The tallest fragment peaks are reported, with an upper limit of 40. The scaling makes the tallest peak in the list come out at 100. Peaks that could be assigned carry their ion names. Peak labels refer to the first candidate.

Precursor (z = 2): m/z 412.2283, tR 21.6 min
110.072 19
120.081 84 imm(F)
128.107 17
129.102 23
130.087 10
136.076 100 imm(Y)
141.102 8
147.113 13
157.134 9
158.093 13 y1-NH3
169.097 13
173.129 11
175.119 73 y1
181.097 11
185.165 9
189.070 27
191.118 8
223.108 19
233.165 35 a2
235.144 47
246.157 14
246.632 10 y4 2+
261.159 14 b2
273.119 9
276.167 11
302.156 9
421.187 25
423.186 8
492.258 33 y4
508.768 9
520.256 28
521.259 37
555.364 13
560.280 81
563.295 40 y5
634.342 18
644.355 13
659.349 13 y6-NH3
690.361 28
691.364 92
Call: FLAPYGR
Reliability: probable
Other possibilities: -
Mods: none
Mass error: +3.9 ppm
Explained intensity: 40%
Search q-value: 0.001
Taxon: Homo sapiens
Measured neutral mass: 822.442 Da
Order not fixed by the main ion series: F1-L2, P4-G6

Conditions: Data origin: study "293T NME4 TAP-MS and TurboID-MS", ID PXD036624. Material from Homo sapiens was analysed. Proteins were cut into peptides with trypsin. Instrument = Q Exactive HF; fragmentation = HCD.